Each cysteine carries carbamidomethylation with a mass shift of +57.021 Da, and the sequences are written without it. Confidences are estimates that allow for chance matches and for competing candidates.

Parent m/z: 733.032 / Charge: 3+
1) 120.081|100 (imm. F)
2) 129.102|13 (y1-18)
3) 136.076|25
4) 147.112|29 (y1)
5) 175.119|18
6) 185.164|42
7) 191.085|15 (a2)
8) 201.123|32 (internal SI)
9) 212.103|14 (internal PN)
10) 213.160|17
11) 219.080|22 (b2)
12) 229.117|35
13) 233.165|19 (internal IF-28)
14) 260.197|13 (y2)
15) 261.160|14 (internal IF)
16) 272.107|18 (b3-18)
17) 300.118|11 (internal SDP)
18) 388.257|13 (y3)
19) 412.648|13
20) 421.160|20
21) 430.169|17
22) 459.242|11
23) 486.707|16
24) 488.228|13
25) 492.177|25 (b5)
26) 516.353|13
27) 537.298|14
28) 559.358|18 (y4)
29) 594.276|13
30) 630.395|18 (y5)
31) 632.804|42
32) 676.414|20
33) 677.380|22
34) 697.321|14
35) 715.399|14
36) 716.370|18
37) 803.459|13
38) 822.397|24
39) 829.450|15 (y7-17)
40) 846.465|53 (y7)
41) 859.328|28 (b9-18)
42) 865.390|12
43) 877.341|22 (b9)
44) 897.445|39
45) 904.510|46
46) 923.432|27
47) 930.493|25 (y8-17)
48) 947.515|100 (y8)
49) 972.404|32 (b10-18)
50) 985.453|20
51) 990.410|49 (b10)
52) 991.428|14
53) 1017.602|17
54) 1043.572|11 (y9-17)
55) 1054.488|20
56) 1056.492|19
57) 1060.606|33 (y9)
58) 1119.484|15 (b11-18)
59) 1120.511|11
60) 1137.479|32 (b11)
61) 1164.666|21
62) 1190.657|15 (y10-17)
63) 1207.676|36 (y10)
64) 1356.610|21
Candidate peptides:
* MSASDPNSSIFLTDTAK[Carbamyl]QIK (0.90)
PTMs: carbamylation on K17 | Formula: C93H153N25O34S | Theoretical neutral mass: 2196.0732 Da | Explained intensity: 55% | Backbone bonds with an ion: 12 of 19 | Protein match: Tryptophan--tRNA ligase, cytoplasmic (WARS1, P23381) | Residues: 350-369 | Organism: Homo sapiens

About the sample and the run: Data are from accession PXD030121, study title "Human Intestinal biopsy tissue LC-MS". Sample species: Homo sapiens. Enzyme used for proteolysis: trypsin. MS2 spectra: HCD, acquired on Orbitrap Exploris 480.